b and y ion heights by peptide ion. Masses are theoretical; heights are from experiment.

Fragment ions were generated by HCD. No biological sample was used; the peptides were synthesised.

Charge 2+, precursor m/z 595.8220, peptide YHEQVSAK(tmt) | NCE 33
301.1295	100 [b2]
890.5145	66 [y6]
534.3448	65 [y3]
430.1721	34 [b3]
761.4719	34 [y5]
514.2903	33 [y7++]
633.4133	29 [y4]
558.2307	16 [b4]
447.3128	14 [y2]
376.2757	13 [y1]
657.2991	8 [b5]

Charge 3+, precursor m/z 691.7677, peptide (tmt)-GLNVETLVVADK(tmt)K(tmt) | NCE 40
376.2757	100 [y1]
367.2704	35 [y2++]
514.3187	34 [b3]
742.4297	28 [b5]
843.4774	28 [b6]
1018.6661	27 [y5]
956.5614	25 [b7]
919.5977	23 [y4]
733.5336	20 [y2]
613.3871	18 [b4]
1055.6299	18 [b8]
1117.7345	15 [y6]
287.1917	14 [b1]
460.3025	13 [y4++]
400.2757	12 [b2]
848.5605	12 [y3]
1340.7623	11 [b11]
730.9581	9 [y9++]
509.8367	8 [y5++]
1154.6982	7 [b9]
666.4368	6 [y8++]

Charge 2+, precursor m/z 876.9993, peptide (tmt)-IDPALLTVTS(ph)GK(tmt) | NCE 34
458.2812	100 [b2]
376.2757	57 [y1]
343.2543	22 [b1]
433.2972	20 [y2]
626.3711	13 [b4]
739.4551	11 [b5]
1153.7030	10 [b9]
852.5392	9 [b6]
1052.6553	8 [b8]
953.5869	7 [b7]

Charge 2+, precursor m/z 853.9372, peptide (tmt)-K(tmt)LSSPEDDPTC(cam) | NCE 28
665.8664	100 [b8++]
608.3529	38 [b7++]
377.1489	31 [y3]
764.9166	14 [b10++]
714.3928	7 [b9++]
179.0485	6 [y1]
492.1759	5 [y4]
550.8394	5 [b6++]
1330.7255	5 [b8]
280.0962	4 [y2]
874.5762	4 [b4]
587.4281	3 [b1]
833.2982	3 [y7]
700.5121	2 [b2]
787.5442	2 [b3]
1215.6985	2 [b7]

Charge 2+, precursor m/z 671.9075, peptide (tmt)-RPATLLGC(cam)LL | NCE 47
386.2713	100 [b1]
384.7501	88 [b5++]
768.4929	63 [b5]
441.2921	60 [b6++]
469.8029	60 [b7++]
938.5984	51 [b7]
655.4089	39 [b4]
245.1860	29 [y2]
881.5770	24 [b6]
132.1019	22 [y1]
549.8182	12 [b8++]
554.3612	7 [b3]
483.3241	4 [b2]

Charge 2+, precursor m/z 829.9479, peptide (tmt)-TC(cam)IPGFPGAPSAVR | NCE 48
491.2485	100 [b2]
331.2179	86 [b1]
175.1190	61 [y1]
604.3326	32 [b3]
758.4068	17 [b5]
529.3093	14 [y5]
754.4206	12 [y8]
1055.5632	9 [y11]
274.1874	6 [y2]
905.4752	6 [b6]
600.3464	4 [y6]
657.3679	4 [y7]
432.2565	2 [y4]
701.3854	2 [b4]
901.4890	2 [y9]
958.5105	2 [y10]
1168.6473	2 [y12]

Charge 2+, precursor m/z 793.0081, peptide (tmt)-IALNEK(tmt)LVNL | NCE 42
343.2543	100 [b1]
414.2914	99 [b2]
564.3631	88 [b6++]
620.9051	55 [b7++]
527.3754	44 [b3]
770.4610	42 [b5]
641.4184	32 [b4]
670.4393	20 [b8++]
815.5552	13 [y5]
727.4608	12 [b9++]
1058.6407	11 [y7]
944.5978	10 [y6]
1242.7620	9 [y9]
1171.7247	7 [y8]
246.1448	5 [y2]
1127.7189	2 [b6]
132.1019	1 [y1]
1240.8030	1 [b7]

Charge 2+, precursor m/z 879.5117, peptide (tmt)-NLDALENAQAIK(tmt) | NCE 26
572.3242	100 [b3]
376.2757	81 [y1]
1186.6993	42 [y9]
489.3598	28 [y2]
560.3969	27 [y3]
756.4453	26 [b5]
457.2972	23 [b2]
873.5355	23 [y6]
344.2131	22 [b1]
885.4879	22 [b6]
643.3613	21 [b4]
1382.7477	20 [b11]
1002.5781	18 [y7]
688.4555	15 [y4]
759.4926	13 [y5]
1269.6637	13 [b10]
1301.7262	13 [y10]
1070.5680	11 [b8]
1198.6266	11 [b9]
999.5308	10 [b7]
1115.6622	10 [y8]
1414.8103	6 [y11]

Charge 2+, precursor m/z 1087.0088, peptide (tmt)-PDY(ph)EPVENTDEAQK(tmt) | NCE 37
442.2499	100 [b2]
376.2757	61 [y1]
814.3221	56 [b4]
704.4140	45 [y4]
575.3714	37 [y3]
1359.6953	30 [y10]
504.3343	25 [y2]
685.2796	25 [b3]
1010.4434	18 [b6]
1034.5316	18 [y7]
1163.5742	17 [y8]
920.4886	14 [y6]
1139.4860	14 [b7]
819.4410	12 [y5]
1469.6035	10 [b10]
911.3749	9 [b5]
1253.5288	7 [b8]
1598.6461	5 [b11]
1262.6426	3 [y9]
1488.7379	3 [y11]
1731.7676	3 [y12]
1797.7418	3 [b13]

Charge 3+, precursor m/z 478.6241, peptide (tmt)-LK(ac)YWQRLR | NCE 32
513.3598	100 [b2]
175.1190	85 [y1]
573.8347	72 [b6++]
676.4232	66 [b3]
431.7549	31 [b4++]
257.1835	30 [b2++]
630.3767	27 [b7++]
288.2030	22 [y2]
546.3091	22 [y7++]
343.2543	13 [b1]
461.2563	8 [y6++]
862.5024	8 [b4]
379.7246	7 [y5++]
286.6850	6 [y4++]
572.3627	6 [y4]
444.3041	5 [y3]
222.6557	3 [y3++]
758.4420	3 [y5]
495.7841	2 [b5++]
990.5610	2 [b5]
338.7152	1 [b3++]

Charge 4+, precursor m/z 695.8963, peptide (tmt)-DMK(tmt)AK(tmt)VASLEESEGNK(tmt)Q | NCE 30
630.7040	100 [b11+++]
702.7288	91 [b13+++]
675.3987	85 [y4]
587.6898	71 [b10+++]
659.7147	49 [b12+++]
721.7360	38 [b14+++]
504.3343	34 [y2]
618.3773	24 [y3]
147.0764	23 [y1]
544.6756	23 [b9+++]
759.7503	23 [b15+++]
891.4733	20 [y6]
506.9809	19 [b8+++]
804.4413	17 [y5]
881.0310	17 [b10++]
945.5523	16 [b11++]
477.9702	14 [b7+++]
878.8362	14 [b16+++]
345.1971	13 [b1]
1020.5159	10 [y7]
812.7960	9 [y16+++]
989.0683	8 [b12++]
1053.5896	8 [b13++]
680.9331	7 [b6++]
816.5097	7 [b9++]
338.2030	6 [y4++]
446.2403	6 [y6++]
759.9677	6 [b8++]
454.2912	5 [b6+++]
716.4517	5 [b7++]
1149.5585	5 [y8]
402.7243	4 [y5++]
421.2684	4 [b5+++]
1082.1003	4 [b14++]
452.7700	2 [b4++]
252.6708	1 [y2++]
309.6923	1 [y3++]
417.2514	1 [b3++]
476.2376	1 [b2]
575.2829	1 [y8++]

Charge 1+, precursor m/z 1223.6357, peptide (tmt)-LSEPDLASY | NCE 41
343.2543	100 [b1]
430.2863	97 [b2]
771.4086	84 [b5]
559.3289	60 [b3]
656.3817	6 [b4]
269.1132	5 [y2]
884.4927	5 [b6]
182.0812	4 [y1]
955.5298	1 [b7]